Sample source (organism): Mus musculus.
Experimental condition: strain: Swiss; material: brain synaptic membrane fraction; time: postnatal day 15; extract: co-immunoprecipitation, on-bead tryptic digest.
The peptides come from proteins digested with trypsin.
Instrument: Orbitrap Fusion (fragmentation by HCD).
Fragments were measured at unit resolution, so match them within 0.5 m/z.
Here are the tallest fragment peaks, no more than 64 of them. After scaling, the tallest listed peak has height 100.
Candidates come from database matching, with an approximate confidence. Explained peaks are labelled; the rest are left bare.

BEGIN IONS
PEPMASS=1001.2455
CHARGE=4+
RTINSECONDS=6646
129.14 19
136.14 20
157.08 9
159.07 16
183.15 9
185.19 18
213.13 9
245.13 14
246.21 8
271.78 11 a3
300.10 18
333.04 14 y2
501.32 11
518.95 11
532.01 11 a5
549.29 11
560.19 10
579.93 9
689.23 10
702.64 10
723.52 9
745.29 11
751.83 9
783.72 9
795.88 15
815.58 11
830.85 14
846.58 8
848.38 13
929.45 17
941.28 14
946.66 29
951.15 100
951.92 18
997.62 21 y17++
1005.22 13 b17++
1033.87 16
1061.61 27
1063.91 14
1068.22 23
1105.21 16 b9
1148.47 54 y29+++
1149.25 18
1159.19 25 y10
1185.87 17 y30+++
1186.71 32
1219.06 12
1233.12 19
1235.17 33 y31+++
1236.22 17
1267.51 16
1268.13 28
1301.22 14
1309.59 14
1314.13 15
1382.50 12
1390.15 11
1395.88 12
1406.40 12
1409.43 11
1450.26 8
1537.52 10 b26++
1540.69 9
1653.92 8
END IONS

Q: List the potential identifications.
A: SDPFLEIFRMNDDATQQLVHRTEVVMNNLSPAWK
Match confidence: very high

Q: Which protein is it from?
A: Copine-4 (Cpne4, Q8BLR2), residues 175 to 208.